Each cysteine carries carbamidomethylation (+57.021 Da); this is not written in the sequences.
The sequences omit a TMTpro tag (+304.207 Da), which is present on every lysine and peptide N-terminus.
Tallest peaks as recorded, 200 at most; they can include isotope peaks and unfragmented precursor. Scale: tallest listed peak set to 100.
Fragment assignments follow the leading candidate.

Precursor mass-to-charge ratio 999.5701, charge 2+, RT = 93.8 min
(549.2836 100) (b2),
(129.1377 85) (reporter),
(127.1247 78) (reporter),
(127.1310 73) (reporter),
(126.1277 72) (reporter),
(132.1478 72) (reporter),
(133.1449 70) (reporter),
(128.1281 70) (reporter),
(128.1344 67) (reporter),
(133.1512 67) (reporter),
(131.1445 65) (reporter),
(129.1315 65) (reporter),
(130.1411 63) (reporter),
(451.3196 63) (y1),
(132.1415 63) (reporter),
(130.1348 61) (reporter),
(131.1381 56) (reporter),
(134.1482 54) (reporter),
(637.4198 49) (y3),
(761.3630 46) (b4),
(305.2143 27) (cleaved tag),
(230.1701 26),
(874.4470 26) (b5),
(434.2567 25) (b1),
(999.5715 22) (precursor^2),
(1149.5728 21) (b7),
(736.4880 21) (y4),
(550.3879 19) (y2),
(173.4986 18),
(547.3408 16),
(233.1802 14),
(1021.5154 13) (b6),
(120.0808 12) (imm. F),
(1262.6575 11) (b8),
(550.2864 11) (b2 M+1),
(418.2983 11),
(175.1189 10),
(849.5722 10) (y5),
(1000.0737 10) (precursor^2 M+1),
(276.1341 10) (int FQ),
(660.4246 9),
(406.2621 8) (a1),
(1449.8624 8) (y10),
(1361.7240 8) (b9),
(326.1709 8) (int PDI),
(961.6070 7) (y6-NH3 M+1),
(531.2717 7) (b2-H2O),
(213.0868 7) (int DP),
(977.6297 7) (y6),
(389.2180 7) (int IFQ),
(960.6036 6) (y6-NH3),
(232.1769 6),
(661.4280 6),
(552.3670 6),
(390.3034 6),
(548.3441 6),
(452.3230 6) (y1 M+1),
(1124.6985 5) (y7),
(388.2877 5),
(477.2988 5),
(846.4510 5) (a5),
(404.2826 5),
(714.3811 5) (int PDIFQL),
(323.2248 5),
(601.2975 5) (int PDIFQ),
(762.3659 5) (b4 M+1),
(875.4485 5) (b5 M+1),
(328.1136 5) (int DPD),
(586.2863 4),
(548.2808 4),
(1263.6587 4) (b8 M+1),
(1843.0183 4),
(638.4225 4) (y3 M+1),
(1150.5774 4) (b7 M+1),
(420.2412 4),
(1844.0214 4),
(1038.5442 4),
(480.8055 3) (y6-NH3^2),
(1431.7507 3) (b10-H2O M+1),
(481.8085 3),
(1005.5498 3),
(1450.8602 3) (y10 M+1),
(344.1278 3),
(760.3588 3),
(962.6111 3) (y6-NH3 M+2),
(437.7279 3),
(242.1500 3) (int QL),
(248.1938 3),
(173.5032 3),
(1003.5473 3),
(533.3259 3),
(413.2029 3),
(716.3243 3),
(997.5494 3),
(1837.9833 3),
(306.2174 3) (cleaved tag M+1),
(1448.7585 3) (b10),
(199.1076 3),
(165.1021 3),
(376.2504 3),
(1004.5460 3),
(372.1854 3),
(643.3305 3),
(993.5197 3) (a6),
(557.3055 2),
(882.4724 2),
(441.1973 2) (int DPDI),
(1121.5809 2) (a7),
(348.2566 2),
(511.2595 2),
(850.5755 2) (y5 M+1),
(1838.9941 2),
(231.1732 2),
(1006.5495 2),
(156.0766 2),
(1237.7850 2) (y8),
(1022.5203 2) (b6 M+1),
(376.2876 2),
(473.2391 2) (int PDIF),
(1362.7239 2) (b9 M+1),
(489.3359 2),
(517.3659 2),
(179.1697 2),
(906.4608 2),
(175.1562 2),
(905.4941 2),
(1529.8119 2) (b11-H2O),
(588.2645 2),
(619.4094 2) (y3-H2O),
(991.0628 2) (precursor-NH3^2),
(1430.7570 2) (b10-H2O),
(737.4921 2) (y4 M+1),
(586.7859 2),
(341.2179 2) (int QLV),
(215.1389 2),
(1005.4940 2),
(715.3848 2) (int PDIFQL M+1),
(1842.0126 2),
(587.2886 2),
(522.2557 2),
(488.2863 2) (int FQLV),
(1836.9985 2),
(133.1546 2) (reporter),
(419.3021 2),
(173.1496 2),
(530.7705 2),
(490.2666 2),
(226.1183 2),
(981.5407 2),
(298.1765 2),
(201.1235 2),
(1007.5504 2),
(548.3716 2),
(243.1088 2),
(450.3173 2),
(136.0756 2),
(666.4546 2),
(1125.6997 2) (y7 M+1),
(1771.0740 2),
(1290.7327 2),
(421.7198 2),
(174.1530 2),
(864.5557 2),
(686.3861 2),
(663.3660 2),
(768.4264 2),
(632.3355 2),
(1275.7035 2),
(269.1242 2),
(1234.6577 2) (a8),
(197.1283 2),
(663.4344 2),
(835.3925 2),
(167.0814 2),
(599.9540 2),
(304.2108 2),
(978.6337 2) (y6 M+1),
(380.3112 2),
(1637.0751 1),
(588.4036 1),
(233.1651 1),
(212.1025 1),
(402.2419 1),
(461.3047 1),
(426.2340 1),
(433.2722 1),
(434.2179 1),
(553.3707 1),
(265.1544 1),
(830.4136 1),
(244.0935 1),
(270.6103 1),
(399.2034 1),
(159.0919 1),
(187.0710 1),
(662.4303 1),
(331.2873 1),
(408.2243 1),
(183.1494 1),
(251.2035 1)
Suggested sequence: EDPDIFQLVSVK
Assignment confidence: 0.99
Error: -3.7 ppm; Intensity explained: 83%; Cleavages seen: 10 of 11; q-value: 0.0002; Protein match: WD repeat-containing protein 75 (Wdr75, A6INT4); Protein's organism: Rattus norvegicus; Precursor neutral mass: 1997.126 Da; Order taken from the database: P3-D4

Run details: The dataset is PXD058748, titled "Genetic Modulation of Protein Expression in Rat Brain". The specimen is from Rattus norvegicus. The protease here was trypsin. Fragment spectra were generated by HCD and measured on Orbitrap Fusion.